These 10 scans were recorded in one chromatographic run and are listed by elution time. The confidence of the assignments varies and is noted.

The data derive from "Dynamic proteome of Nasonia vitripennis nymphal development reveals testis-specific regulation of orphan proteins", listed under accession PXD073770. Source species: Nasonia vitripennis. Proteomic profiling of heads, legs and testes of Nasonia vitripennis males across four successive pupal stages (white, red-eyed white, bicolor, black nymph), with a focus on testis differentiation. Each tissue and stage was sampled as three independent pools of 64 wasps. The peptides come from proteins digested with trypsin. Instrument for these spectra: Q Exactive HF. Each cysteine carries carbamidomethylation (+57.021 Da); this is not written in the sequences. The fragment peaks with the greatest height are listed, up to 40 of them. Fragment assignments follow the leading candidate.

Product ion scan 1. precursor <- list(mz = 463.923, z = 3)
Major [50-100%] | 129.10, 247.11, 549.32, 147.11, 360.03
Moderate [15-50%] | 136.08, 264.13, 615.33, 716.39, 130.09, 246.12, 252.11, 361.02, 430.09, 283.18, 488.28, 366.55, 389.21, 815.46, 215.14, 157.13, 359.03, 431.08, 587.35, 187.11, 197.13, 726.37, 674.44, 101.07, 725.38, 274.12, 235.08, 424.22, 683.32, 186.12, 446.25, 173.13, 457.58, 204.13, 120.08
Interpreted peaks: 101.07 a1, 129.10 y1-H2O, 130.09 y1-NH3, 136.08 Imm-Y, 147.11 y1, 186.12 y2-H2O, 187.11 y2-NH3, 204.13 y2, 264.13 a2, 274.12 b2-H2O, 283.18 PGK internal, 366.55 y11+++, 389.21 y4, 457.58 precursor-H2O+++, 488.28 y5, 549.32 y11++, 587.35 y6, 716.39 y7, 815.46 y8
Ranked matches: {"QYPGKVEVVNAGK isolated at M+1": 0.99}
Modified residues: none | Source protein: Zinc carboxypeptidase A 1 (100123215, A0A7M7IRB7) | Measured neutral mass: 1388.747 Da (M+1 peak) | Order not shown by the fragments: Q1-Y2, P3-K5, N10-A11

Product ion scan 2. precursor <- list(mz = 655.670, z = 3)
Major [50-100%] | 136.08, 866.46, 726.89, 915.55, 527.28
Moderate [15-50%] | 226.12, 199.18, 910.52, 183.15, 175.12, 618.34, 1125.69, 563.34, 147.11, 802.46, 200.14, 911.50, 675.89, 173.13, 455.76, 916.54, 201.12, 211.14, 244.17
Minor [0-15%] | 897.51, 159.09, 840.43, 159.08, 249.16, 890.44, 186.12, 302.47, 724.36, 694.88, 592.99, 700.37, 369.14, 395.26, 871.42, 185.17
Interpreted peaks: 136.08 Imm-Y, 175.12 y1, 226.12 b2-NH3, 455.76 y8++, 700.37 y6, 910.52 y8
Ranked matches: {"NKYGLDDFTPLDQPGKR isolated at M+1": 0.60}
Measured neutral mass: 1963.988 Da (M+1 peak)

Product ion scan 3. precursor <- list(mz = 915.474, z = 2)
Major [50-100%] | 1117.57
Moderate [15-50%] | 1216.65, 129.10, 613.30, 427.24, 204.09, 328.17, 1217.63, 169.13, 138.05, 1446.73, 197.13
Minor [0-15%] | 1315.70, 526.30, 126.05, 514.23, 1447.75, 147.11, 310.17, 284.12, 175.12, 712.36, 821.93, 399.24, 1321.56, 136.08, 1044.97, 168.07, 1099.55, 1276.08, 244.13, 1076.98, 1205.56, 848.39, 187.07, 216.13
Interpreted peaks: 129.10 y1-H2O, 147.11 y1, 169.13 PV-CO internal, 187.07 b2, 197.13 PV internal, 284.12 b3, 328.17 PVM internal, 427.24 PVMV internal, 514.23 b5, 526.30 PVMVV internal, 613.30 b6, 712.36 b7, 821.93 y15++, 1099.55 y10-H2O, 1117.57 y10, 1216.65 y11, 1315.70 y12, 1446.73 y13
Ranked matches: {"GEPVMVVPTISDEEAKK isolated at M+1": 0.90}
Modified residues: none | Source protein: 1-Cys peroxiredoxin (100117827, A0A7M7H1T5) | Measured neutral mass: 1828.933 Da (M+1 peak) | Order not shown by the fragments: G1-E2, P8-K16

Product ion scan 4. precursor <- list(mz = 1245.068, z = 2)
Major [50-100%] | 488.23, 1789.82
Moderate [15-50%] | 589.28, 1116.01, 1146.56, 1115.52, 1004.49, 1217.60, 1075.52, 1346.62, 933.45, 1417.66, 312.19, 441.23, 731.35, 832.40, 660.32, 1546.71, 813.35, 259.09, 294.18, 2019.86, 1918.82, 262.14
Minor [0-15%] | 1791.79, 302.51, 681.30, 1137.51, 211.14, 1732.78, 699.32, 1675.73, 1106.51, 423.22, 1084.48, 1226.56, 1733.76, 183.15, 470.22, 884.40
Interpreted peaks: 183.15 PL-CO internal, 211.14 PL internal, 259.09 b2, 262.14 y2, 294.18 PLT-H2O internal, 312.19 PLT internal, 441.23 EPLT internal, 470.22 y4-H2O, 488.23 y4, 589.28 y5, 660.32 y6, 681.30 b6-H2O, 699.32 b6, 731.35 y7, 813.35 b8, 832.40 y8, 933.45 y9, 1004.49 y10, 1075.52 y11, 1106.51 y23-H2O++, 1115.52 y23++, 1146.56 y12, 1217.60 y13, 1346.62 y14, 1417.66 y15, 1546.71 y16, 1675.73 y17, 1732.78 y18, 1789.82 y19, 1918.82 y20, 2019.86 y21
Ranked matches: {"EEPLTEGGEEAEAAAATTAATPEDK isolated at M+1": 0.99}
Modified residues: none | Source protein: Uncharacterized protein (100119412, A0A7M7G403) | Measured neutral mass: 2488.121 Da (M+1 peak) | Order not shown by the fragments: P3-L4, P22-E23, D24-K25

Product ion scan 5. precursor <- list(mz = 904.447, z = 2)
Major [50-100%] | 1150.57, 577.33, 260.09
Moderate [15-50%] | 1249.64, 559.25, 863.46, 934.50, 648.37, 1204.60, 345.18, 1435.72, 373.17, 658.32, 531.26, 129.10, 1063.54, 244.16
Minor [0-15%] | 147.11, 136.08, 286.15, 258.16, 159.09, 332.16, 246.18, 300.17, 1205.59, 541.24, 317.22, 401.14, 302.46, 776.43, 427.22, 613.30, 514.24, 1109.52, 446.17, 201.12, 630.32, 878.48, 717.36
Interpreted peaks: no ion series assigned
Ranked matches: no reliable match
Measured neutral mass: 1806.879 Da

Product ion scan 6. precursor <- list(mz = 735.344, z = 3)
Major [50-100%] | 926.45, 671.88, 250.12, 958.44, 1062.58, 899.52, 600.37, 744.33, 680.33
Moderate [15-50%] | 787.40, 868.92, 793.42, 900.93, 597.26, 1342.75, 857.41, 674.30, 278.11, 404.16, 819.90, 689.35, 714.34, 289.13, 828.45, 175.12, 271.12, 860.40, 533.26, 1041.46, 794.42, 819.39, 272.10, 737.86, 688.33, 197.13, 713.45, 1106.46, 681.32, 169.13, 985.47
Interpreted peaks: no ion series assigned
Ranked matches: not identified
Measured neutral mass: 2203.010 Da

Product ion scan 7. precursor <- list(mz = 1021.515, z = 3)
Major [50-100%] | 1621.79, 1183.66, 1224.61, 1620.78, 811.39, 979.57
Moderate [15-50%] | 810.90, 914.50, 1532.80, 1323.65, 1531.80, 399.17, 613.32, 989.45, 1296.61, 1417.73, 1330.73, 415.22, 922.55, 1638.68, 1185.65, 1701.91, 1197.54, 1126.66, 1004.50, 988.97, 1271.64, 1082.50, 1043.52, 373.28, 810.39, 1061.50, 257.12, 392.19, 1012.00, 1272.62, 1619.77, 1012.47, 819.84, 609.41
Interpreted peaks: 257.12 ANA internal, 373.28 y3, 399.17 PWD internal, 415.22 b4, 609.41 y5, 613.32 b6, 922.55 y9, 979.57 y10, 1126.66 y11, 1183.66 y12, 1224.61 y24++, 1323.65 y26++, 1330.73 y13, 1417.73 y14, 1531.80 y15, 1532.80 y15 isotope, 1701.91 y17
Ranked matches: {"VVTDPTPWDGGYAGINSFGFGGANAHVLLK isolated at M+2": 0.90}
Modified residues: none | Source protein: Fatty acid synthase (A0A7M7H896) | Measured neutral mass: 3061.523 Da (M+2 peak) | Order not shown by the fragments: V1-D4, P5-T6, P7-A13, G14-I15, G22-A25, H26-V27, L28-K30

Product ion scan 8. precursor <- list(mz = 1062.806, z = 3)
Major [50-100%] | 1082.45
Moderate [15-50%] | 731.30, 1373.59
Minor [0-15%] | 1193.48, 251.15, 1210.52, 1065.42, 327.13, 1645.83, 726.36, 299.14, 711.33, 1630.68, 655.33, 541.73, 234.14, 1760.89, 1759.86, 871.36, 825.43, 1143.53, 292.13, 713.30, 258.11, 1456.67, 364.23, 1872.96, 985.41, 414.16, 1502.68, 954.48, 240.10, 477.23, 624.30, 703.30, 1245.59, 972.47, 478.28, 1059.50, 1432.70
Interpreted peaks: 234.14 y2, 240.10 EQ-H2O internal, 258.11 EQ internal, 292.13 QY internal, 299.14 a2, 327.13 b2, 414.16 b3, 477.23 y4, 541.73 y9++, 624.30 y5, 655.33 PDSLLE internal, 703.30 a6, 711.33 y6, 713.30 b6-H2O, 731.30 b6, 871.36 y7, 985.41 y8, 1065.42 y9-NH3, 1082.45 y9, 1193.48 y10-NH3, 1210.52 y10, 1373.59 y11, 1456.67 b13, 1502.68 y26-H2O++, 1630.68 y13
Ranked matches: {"YYSPGYPDSLLEAVEQYQPNCSFNESK isolated at M+1": 0.99}
Modified residues: only the fixed ones | Source protein: Sperm-associated antigen 6 (100119191, A0A7M7G823) | Measured neutral mass: 3185.396 Da (M+1 peak) | Order not shown by the fragments: P4-Y6, P7-A13, E15-Q16, N24-E25, S26-K27

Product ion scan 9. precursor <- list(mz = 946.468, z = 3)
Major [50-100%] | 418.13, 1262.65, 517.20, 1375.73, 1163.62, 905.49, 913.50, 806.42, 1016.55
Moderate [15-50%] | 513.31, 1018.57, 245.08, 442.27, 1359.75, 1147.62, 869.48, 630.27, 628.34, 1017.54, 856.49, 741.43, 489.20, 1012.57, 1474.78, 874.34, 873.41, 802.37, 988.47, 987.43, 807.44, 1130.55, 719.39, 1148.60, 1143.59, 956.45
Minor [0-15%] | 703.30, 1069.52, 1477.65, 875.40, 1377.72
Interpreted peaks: 442.27 y4, 513.31 y5, 628.34 y6, 703.30 b7, 741.43 y7, 802.37 b8, 869.48 y8, 873.41 b9, 956.45 b10-H2O, 1016.55 y9, 1069.52 b11-H2O, 1163.62 y10, 1359.75 y12, 1474.78 y13
Ranked matches: {"CGVGSEIVATIM[+15.9949]EN[+0.9840]PVFFQLDAPAVR": 0.75, "CGVGSEIVATIM[+15.9949]ENPVFFQLDAPAVR isolated at M+1": 0.15}
Source protein: Pyruvate dehydrogenase E1 component subunit beta (100120848, A0A7M7LM47) | Measured neutral mass: 2836.382 Da

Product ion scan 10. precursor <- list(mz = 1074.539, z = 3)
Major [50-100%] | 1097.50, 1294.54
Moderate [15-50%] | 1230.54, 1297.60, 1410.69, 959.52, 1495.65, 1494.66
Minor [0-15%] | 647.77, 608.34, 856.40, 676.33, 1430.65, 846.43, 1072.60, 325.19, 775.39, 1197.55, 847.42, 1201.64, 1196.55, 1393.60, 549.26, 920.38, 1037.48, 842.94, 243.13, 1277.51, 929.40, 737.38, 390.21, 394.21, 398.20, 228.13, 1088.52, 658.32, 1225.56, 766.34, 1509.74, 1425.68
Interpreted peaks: 325.19 PIN internal, 647.77 y10++, 658.32 b6-H2O, 676.33 b6, 775.39 b7, 846.43 b8, 920.38 y7, 959.52 b9, 1072.60 b10, 1201.64 b11, 1230.54 y10-CH4SO, 1277.51 y10-NH3, 1294.54 y10, 1393.60 y11, 1494.66 y12
Ranked matches: {"FASEQIVALIEPINSITVPNYYM[+15.9949]NDFSK isolated at M+2": 0.85}
Modified residues: oxidation on M23 | Source protein: Putative hydroxypyruvate isomerase (100117959, A0A7M7G975) | Measured neutral mass: 3220.595 Da (M+2 peak) | Order not shown by the fragments: F1-I6, P12-I16, P19-Y21, Y22-K28